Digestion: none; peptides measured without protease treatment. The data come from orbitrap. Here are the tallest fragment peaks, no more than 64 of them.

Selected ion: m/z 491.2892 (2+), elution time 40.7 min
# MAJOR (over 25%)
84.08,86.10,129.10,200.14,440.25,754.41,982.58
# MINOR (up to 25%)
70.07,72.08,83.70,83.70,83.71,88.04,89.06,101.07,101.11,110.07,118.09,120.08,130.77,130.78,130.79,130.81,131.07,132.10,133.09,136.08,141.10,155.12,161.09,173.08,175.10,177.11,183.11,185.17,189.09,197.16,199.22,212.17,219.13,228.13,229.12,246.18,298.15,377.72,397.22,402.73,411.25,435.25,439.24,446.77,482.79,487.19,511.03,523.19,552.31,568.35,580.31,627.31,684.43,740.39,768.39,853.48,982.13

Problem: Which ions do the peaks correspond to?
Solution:
ion	m/z
y2 +AA	161.09
y3 +H	298.15
y4 +V	397.22
y6 +TE	627.31
y7 +L	740.39
y8 +L	853.48
b6	684.43
b7 2+ +H	411.25
b8 2+ +A	446.77
b7-NH3 2+	402.73
a1	101.11
imm V	72.08
imm K-NH3	84.08
imm L/I	86.10
imm H	110.07

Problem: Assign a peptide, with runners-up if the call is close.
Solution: KLLTEVHAA, probability 0.99

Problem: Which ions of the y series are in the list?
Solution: y2, y3, y4, y6, y7 and y8.

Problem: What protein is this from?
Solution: Disintegrin and metalloproteinase domain-containing protein 8 (ADAM8, P78325), residues 642 to 650.

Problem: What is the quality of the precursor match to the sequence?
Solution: The theoretical m/z is 491.2900, which gives an error of -1.7 ppm.

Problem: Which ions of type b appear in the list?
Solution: b6, b7 and b8.